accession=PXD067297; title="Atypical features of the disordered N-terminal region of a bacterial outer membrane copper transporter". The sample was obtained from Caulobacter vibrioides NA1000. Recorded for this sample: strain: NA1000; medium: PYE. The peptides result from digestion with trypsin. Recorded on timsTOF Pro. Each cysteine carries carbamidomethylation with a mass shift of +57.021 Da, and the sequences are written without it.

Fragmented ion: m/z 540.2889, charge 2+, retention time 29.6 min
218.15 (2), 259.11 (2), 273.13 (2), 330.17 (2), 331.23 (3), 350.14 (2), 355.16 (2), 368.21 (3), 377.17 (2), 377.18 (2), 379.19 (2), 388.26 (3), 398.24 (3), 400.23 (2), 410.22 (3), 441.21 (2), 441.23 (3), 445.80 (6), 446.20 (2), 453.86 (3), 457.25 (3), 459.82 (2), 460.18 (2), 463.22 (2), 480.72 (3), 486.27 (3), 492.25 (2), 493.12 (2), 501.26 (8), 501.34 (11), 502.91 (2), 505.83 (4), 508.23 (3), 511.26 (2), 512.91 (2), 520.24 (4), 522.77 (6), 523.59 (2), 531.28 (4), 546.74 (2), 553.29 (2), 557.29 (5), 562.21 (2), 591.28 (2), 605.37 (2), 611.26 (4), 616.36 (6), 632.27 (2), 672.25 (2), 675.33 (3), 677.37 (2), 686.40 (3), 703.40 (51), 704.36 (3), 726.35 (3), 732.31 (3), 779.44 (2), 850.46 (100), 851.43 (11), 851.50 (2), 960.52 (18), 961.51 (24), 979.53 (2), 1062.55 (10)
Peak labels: 331.23 y3 +LAK, 388.26 y4 +G, 501.34 y5 +L, 616.36 y6 +D, 703.40 y7 +S, 850.46 y8 +F, 377.18 b3 +TQF, 960.52 y9-H2O, 961.51 y9-NH3, 446.20 b4-H2O, 562.21 b5-NH3, 732.31 b7-NH3, 531.28 parent-H2O^2+, 350.14 internal-FSD, 463.22 internal-FSDL
Hits: {"TQFSDLGLAK": "99%"}
Modified residues: none | Elemental formula: C48H78N12O16 | Monoisotopic mass: 1078.5659 Da | Error: -2.4 ppm | Share of listed intensity explained: 60% | Protein: DEAD-box ATP-dependent RNA helicase RhpA (CCNA_00878, A0A0H3C5T6) | Protein positions: 2-11 | Organism: Caulobacter vibrioides | Neutral mass: 1078.563 Da | Order not shown by the fragments: T1-Q2, L8-K10